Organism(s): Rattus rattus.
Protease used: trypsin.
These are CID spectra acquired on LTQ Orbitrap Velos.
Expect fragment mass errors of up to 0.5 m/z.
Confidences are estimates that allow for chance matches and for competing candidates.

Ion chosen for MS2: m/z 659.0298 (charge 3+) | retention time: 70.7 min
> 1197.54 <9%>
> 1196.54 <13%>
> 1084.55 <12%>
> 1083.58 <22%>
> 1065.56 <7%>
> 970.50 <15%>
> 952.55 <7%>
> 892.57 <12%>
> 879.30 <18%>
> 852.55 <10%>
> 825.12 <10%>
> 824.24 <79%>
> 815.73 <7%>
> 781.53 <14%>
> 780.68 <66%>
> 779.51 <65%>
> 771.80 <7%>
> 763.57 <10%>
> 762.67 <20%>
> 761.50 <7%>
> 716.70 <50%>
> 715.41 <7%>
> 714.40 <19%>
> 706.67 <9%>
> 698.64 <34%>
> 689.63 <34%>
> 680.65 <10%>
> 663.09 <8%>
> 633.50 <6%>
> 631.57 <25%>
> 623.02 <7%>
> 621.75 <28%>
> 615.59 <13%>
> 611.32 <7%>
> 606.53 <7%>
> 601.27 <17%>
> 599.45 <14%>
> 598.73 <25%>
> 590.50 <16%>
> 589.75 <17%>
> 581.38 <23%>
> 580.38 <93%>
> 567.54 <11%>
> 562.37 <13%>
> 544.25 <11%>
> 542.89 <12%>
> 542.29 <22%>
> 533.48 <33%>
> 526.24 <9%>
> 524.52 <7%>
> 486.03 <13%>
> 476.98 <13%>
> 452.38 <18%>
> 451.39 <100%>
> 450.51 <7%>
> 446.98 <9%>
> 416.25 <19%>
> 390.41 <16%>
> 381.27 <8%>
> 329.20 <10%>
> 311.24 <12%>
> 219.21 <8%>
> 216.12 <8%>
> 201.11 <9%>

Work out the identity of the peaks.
{"y1 +K[iTRAQ8plex]": 451.39, "y2 +E": 580.38, "y4 +QA": 779.51, "y4 2+": 390.41, "y5 +L": 892.57, "y5 2+": 446.98, "y7 2+ +QL": 567.54, "y8 2+ +Q": 631.57, "y10 2+ +GI": 716.70, "y11 2+ +Q": 780.68, "y12 2+ +S": 824.24, "b2 +[Acetyl]-AS": 201.11, "b3 +Q": 329.20, "b4 +S": 416.25, "b5 +Q": 544.25, "b6 +G": 601.27, "b7 +I": 714.40, "b9 +QQ": 970.50, "b9 2+": 486.03, "b10 +L": 1083.58, "b10 2+": 542.29, "b11 +L": 1196.54, "b11 2+": 598.73, "b12 2+ +Q": 663.09, "b13 2+ +A": 698.64, "y2-H2O": 562.37, "y3-H2O": 633.50, "y4-H2O": 761.50, "b3-H2O": 311.24, "b5-H2O": 526.24, "b9-H2O": 952.55, "b9-H2O 2+": 476.98, "b10-H2O": 1065.56, "b10-H2O 2+": 533.48, "b13-H2O 2+": 689.63, "y1 isotope": 452.38, "y2 isotope": 581.38, "b7 isotope": 715.41, "b10 isotope": 1084.55, "b11 isotope": 1197.54}

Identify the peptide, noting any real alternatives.
1. [Acetyl]-ASQSQGIQQLLQAEK[iTRAQ8plex]: secure